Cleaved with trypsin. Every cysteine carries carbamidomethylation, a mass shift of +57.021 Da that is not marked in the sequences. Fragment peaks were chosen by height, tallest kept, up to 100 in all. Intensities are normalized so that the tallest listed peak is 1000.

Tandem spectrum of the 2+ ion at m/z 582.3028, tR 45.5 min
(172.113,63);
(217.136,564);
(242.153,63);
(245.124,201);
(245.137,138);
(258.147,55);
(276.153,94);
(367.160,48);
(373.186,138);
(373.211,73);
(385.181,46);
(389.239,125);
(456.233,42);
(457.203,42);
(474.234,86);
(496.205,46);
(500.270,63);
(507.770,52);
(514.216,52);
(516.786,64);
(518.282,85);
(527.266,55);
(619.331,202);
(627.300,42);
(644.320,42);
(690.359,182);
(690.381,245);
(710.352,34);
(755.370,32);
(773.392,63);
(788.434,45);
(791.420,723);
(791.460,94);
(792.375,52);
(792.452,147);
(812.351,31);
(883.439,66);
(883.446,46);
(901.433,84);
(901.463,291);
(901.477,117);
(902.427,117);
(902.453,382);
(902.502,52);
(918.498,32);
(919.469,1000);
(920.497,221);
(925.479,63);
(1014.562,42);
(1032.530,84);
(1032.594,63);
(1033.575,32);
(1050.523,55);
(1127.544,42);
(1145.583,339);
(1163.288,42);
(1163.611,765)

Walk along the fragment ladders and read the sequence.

With m/z 582.3028 and charge 2+, the precursor has a neutral mass of 1162.591 Da.

y fragments, read from the C-terminus, starting with one water and one proton (19.018):
y2 276.153: +257.135 = a gap, perhaps A + W, or E + K, or R + T
y3 389.239: +113.086 = L/I
y4 518.282: +129.043 = E
y5 619.331: +101.049 = T
y6 690.359: +71.028 = A
y7 791.420: +101.061 = T
y8 919.469: +128.049 = Q
Subtracting the last y ion from MH+: 244.13 = a gap, perhaps F + P, or L/I + M

b ions in order from the N-terminus, measured from a proton (1.007):
b? 373.186: +372.179 = a gap, not read here
b? 474.234: +101.048 = T

Combined: [244.13]QTATEL[257.135]. These steps give only the mass of each gap. Any L could be I.

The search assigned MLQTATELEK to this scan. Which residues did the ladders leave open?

Gap 244.13 -> ML (244.125)
Gap 257.135 -> EK (257.138)
Calculated mass 1162.590 Da; observed 1162.591 Da.

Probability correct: 0.99
Interpreted peaks:
* 217.136 = a2
* 258.147 = y2-H2O
* 276.153 = y2
* 373.186 = b3
* 389.239 = y3
* 456.233 = b4-H2O
* 457.203 = b4-NH3
* 474.234 = b4
* 500.270 = y4-H2O
* 507.770 = y9-H2O^2
* 516.786 = y9^2
* 518.282 = y4
* 527.266 = b5-H2O
* 619.331 = y5
* 690.359 = y6
* 773.392 = y7-H2O
* 791.420 = y7
* 901.463 = y8-H2O
* 902.453 = y8-NH3
* 919.469 = y8
* 1014.562 = y9-H2O